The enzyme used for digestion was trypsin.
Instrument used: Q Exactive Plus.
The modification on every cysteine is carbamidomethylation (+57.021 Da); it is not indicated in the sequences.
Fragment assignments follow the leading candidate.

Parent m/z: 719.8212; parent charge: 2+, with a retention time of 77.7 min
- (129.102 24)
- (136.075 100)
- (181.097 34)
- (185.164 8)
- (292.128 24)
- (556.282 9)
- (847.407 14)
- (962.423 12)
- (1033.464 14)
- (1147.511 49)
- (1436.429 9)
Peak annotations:
556.282 → y4
847.407 → y6 +QY
962.423 → y7 +D
1033.464 → y8 +A
1147.511 → y9 +N
292.128 → b2 +YQ
136.075 → immonium Y
Potential peptides:
- YQNADQYFYAR, 99%
Chemical formula: C66H87N17O20
Calculated monoisotopic mass: 1437.6313 Da
Mass error: -2.4 ppm
Backbone bonds with an ion: 5 of 10
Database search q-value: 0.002
Cleavage: one end was not made by the enzyme